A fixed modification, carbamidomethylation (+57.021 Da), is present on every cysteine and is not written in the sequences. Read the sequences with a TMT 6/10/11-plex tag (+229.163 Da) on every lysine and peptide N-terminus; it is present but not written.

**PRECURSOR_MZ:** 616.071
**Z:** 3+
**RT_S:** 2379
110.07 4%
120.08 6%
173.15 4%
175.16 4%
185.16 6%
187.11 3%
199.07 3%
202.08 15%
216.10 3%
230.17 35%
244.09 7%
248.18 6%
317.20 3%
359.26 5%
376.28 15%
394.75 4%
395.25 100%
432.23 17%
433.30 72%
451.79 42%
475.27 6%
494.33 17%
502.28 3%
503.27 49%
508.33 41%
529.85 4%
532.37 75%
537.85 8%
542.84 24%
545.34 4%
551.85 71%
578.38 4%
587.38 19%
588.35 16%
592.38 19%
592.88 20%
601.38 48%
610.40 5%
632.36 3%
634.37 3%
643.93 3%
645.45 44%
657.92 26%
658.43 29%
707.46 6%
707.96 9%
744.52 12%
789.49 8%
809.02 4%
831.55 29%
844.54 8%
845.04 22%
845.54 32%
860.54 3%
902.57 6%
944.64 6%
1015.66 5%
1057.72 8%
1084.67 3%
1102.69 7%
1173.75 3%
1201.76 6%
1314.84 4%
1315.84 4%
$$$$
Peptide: SKDLISVIVGK - 98%
Modifications: only the fixed ones | Calculated mass: 1845.1908 Da | Share of listed intensity explained: 73% | Neutral mass: 1845.191 Da | Order taken from the database: K2-D3
Peak assignments: 376.28 (y1 +K); 433.30 (y2 +G); 532.37 (y3 +V); 645.45 (y4 +I); 744.52 (y5 +V); 831.55 (y6 +S); 944.64 (y7 +I); 1057.72 (y8 +L); 317.20 (b1 +S); 789.49 (b3 +KD); 395.25 (b3++); 902.57 (b4 +L); 451.79 (b4++); 1015.66 (b5 +I); 508.33 (b5++); 1102.69 (b6 +S); 551.85 (b6++); 1201.76 (b7 +V); 601.38 (b7++); 1314.84 (b8 +I); 657.92 (b8++); 707.46 (b9++ +V); 1084.67 (b6-H2O); 542.84 (b6-H2O++); 592.38 (b7-H2O++); 610.40 (p-NH3+++); 187.11 (int SV); 230.17 (whole tag); 592.88 (b7-H2O++ isotope); 658.43 (b8++ isotope); 707.96 (b9++ isotope); 1315.84 (b8 isotope)

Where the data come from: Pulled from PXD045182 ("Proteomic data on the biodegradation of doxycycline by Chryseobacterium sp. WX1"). Sample source (organism): Chryseobacterium sp. P567. Experimental condition: strain: WX1; material: cells; time: 24 h; medium: doxycycline degradation medium. The digest was prepared with trypsin. Instrument: Orbitrap Exploris 480; fragmentation: HCD.